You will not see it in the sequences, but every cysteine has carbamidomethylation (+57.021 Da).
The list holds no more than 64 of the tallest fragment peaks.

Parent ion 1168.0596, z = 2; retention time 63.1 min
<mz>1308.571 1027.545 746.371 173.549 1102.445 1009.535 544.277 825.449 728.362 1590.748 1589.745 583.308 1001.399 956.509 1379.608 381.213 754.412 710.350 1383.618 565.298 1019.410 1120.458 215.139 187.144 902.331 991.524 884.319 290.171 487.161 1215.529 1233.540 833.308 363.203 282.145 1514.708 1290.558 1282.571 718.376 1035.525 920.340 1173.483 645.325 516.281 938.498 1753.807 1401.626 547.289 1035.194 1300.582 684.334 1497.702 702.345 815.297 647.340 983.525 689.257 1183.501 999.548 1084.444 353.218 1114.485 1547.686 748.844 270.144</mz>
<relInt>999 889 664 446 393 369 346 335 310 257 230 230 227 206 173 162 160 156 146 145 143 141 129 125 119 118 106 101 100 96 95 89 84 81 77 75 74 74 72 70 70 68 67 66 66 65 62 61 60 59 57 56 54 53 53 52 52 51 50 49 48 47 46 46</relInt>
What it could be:
- TTPPSVYPLAPGCGDTTGSSVTLG (tentative, 60%)
Observed mass: 2334.105 Da
Labelled peaks:
187.144	int. TL-CO
215.139	int. TL
282.145	b_3-H2O
290.171	y_3
381.213	int. PPSV
487.161	int. PGCGD
544.277	int. PPSVY
565.298	b_6-H2O
583.308	b_6
718.376	a_7
728.362	b_7-H2O
746.371	b_7
938.498	b_9-H2O
956.509	b_9
999.548	a_10
1009.535	b_10-H2O
1027.545	b_10
1290.558	y_14-H2O
1308.571	y_14
1379.608	y_15
1589.745	y_17
1590.748	y_17 iso1

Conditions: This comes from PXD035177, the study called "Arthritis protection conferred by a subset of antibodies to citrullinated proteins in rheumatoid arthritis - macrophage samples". The sample comes from Mus musculus. Sample details: material: macrophage protein extract; treatment: LPS stimulation overnight; dose: 500 ng/ml LPS; extract: immunoprecipitation with biotinylated monoclonal antibody. The proteins were cleaved with trypsin. The instrument in this experiment was Orbitrap Fusion Lumos; ions were fragmented by HCD.